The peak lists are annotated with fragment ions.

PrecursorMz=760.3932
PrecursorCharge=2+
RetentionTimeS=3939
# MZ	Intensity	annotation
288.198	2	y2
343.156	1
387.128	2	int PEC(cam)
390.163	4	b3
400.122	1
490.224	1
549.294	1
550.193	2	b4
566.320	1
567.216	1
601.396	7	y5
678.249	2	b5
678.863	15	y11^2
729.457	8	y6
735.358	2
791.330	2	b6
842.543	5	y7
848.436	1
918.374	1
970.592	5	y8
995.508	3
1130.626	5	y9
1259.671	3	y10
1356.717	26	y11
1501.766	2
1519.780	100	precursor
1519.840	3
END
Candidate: YPEC(cam)QLQTLVLR (prob. 99%)
Chemical formula: C67H110N18O20S; Mass error: -9.6 ppm; Explained intensity: 90%; Backbone bonds with an ion: 8 of 11; Protein match: NACHT domain-containing protein (LOC100301263, G3N2C1); Precursor neutral mass: 1518.772 Da; Order not shown by the fragments: T8-V10, L11-R12

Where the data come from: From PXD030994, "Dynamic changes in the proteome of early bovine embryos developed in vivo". The sample comes from Bos taurus. Digestion: trypsin. Spectrometer: timsTOF Pro.